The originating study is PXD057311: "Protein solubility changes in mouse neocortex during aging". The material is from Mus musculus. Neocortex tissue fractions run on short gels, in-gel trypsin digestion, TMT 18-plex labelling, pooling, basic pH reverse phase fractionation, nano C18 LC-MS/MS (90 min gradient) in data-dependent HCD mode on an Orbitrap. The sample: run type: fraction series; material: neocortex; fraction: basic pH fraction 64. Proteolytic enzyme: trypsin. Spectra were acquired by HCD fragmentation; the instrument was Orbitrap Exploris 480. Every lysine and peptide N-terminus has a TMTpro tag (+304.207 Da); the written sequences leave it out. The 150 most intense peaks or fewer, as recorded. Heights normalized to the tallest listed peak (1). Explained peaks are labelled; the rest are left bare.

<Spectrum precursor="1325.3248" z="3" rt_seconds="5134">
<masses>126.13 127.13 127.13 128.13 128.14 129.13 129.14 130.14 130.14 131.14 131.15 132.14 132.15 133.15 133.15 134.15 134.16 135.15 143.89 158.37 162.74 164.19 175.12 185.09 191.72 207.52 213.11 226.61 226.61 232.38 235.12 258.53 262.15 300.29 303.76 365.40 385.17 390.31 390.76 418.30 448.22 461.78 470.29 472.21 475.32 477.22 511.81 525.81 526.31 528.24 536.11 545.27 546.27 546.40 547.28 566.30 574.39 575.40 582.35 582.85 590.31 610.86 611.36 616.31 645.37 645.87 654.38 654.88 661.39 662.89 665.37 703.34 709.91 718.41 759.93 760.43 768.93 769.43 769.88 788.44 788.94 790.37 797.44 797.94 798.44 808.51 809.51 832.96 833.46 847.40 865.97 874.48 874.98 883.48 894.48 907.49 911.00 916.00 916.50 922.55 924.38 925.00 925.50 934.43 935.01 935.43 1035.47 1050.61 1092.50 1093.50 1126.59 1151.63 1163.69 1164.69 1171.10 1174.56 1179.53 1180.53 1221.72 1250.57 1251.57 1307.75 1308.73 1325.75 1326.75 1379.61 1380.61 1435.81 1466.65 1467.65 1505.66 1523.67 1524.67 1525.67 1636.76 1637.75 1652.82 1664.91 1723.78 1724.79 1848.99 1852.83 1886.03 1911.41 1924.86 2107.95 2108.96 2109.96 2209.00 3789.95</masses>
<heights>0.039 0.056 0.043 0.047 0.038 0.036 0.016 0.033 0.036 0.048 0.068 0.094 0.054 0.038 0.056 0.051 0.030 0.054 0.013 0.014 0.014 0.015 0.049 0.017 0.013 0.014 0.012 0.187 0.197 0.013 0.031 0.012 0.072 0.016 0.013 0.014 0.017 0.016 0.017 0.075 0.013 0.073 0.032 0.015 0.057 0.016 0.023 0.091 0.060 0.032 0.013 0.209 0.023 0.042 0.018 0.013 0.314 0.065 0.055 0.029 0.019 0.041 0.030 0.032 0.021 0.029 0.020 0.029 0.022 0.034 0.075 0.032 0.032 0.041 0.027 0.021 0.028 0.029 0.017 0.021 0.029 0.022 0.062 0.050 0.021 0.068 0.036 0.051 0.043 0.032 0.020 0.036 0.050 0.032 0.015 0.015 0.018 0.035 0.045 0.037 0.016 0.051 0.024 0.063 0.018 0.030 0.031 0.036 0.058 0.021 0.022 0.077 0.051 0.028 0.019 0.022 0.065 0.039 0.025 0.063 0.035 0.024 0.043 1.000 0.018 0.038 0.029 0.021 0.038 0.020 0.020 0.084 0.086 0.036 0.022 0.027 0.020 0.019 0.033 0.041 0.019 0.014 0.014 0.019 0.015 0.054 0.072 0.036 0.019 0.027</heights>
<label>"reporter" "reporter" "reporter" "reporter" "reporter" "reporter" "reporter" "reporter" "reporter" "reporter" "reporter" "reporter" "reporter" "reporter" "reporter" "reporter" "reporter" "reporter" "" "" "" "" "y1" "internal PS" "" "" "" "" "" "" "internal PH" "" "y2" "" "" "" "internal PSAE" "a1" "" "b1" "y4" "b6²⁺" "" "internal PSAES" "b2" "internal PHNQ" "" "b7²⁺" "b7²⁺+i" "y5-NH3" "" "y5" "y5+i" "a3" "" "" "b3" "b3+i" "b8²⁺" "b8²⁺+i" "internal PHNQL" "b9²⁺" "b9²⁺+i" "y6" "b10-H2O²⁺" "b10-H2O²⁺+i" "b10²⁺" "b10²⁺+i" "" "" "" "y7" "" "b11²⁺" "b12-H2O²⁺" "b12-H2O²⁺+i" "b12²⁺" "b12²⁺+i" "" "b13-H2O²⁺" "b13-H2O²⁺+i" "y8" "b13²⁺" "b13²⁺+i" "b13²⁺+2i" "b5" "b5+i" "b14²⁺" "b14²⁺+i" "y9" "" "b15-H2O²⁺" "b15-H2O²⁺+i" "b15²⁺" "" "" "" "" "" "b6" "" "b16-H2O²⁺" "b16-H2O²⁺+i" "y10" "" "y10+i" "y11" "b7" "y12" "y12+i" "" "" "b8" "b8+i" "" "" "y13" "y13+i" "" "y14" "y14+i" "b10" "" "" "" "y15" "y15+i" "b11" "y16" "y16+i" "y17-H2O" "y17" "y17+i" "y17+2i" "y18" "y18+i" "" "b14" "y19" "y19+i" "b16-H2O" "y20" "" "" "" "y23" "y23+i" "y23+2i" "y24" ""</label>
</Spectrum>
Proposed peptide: LGVPHNQLGSQTGATTPSAESLGSEASGTSGSSAPGESR
Confidence in the match: 99%
Modifications: only the fixed ones | Elemental formula: C156[13C]7H266N48[15N]2O65 | Calculated monoisotopic mass: 3972.9222 Da | Share of listed intensity explained: 66% | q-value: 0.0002 | Taxon: Mus musculus | Stretches of unproven order: P4-H5, P17-A19, G36-E37